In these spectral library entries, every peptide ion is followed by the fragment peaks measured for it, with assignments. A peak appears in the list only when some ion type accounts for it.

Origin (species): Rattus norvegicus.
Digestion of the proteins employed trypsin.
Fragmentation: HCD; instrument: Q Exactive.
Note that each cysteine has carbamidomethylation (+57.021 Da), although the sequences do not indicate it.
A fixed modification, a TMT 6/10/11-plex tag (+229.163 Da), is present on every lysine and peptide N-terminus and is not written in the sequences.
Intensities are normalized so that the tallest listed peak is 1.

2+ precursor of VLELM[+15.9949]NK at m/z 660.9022
230.17 / 0.37 "tag ion"
301.24 / 0.17 "a1"
329.24 / 0.20 "b1"
376.28 / 0.05 "y1"
414.33 / 0.02 "a2"
442.32 / 0.10 "b2"
490.32 / 0.07 "y2"
543.37 / 0.05 "a3"
571.36 / 0.18 "b3"
573.36 / 0.11 "y3-CH4SO"
628.90 / 1.00 "prec-CH4SO 2+"
656.45 / 0.04 "a4"
684.45 / 0.09 "b4"
686.44 / 0.09 "y4-CH4SO"
767.49 / 0.04 "b5-CH4SO"
815.48 / 0.07 "y5-CH4SO"
881.53 / 0.02 "b6-CH4SO"
928.56 / 0.14 "y6-CH4SO"
992.56 / 0.02 "y6"
Match probability: 0.99

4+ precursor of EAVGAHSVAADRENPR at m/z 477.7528
110.07 / 1.00 "immonium H"
112.09 / 0.07 "immonium R-NH3"
175.12 / 0.14 "y1"
225.10 / 0.06 "internal HS"
230.17 / 0.18 "tag ion"
272.17 / 0.07 "y2"
336.18 / 0.21 "y5 2+"
359.21 / 0.20 "b1"
386.21 / 0.06 "y3"
397.72 / 0.07 "b6 2+"
417.88 / 0.09 "y11 3+"
430.25 / 0.29 "b2"
432.23 / 0.08 "b7-H2O 2+"
464.73 / 0.12 "y8 2+"
473.25 / 0.06 "prec-H2O 4+"
514.27 / 0.15 "y9 2+"
529.32 / 0.11 "b3"
557.78 / 0.65 "y10 2+"
586.34 / 0.44 "b4"
626.31 / 0.06 "y11 2+"
629.38 / 0.13 "a5"
657.38 / 0.29 "b5"
911.43 / 0.10 "y8-NH3"
Match probability: 0.99

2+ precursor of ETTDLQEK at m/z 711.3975
230.17 / 1.00 "tag ion"
331.22 / 0.22 "a1"
359.21 / 0.43 "b1"
376.28 / 0.46 "y1"
432.26 / 0.08 "a2"
460.26 / 0.18 "b2"
505.32 / 0.25 "y2"
561.31 / 0.07 "b3"
616.35 / 0.07 "y3-NH3"
633.38 / 0.20 "y3"
676.33 / 0.93 "b4"
702.39 / 0.16 "prec-H2O 2+"
746.46 / 0.50 "y4"
789.42 / 0.23 "b5"
861.49 / 0.11 "y5"
889.48 / 0.06 "a6"
917.48 / 0.25 "b6"
962.53 / 0.13 "y6"
1018.52 / 0.04 "a7"
1046.52 / 0.18 "b7"
1063.58 / 0.24 "y7"
Match probability: 0.99

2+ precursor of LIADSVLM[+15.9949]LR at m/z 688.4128
158.09 / 0.04 "y1-NH3"
175.12 / 0.25 "y1"
230.17 / 0.65 "tag ion"
288.20 / 0.06 "y2"
315.26 / 0.15 "a1"
343.25 / 0.32 "b1"
456.34 / 0.11 "b2"
642.40 / 0.21 "b4"
656.41 / 1.00 "prec-CH4SO 2+"
670.42 / 0.21 "y6-CH4SO"
729.43 / 0.15 "b5"
800.50 / 0.07 "a6"
828.50 / 0.17 "b6"
856.49 / 0.06 "y8-CH4SO"
941.58 / 0.04 "b7"
969.56 / 0.14 "y9-CH4SO"
Match probability: 0.99

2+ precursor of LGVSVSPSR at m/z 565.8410
112.09 / 0.08 "immonium R-NH3"
158.09 / 0.08 "y1-NH3"
175.12 / 0.45 "y1"
185.09 / 0.13 "internal SP"
230.17 / 1.00 "tag ion"
245.12 / 0.07 "y2-NH3"
315.26 / 0.22 "a1"
342.18 / 0.48 "y3-NH3"
343.25 / 0.18 "b1"
359.20 / 0.16 "y3"
400.28 / 0.18 "b2"
429.21 / 0.07 "y4-NH3"
471.35 / 0.08 "a3"
499.34 / 0.22 "b3"
556.83 / 0.20 "prec-H2O 2+"
586.38 / 0.32 "b4"
632.34 / 0.11 "y6"
685.44 / 0.24 "b5"
731.40 / 0.07 "y7"
744.48 / 0.07 "a6"
754.46 / 0.08 "b6-H2O"
772.48 / 0.38 "b6"
788.42 / 0.33 "y8"
Match probability: 0.99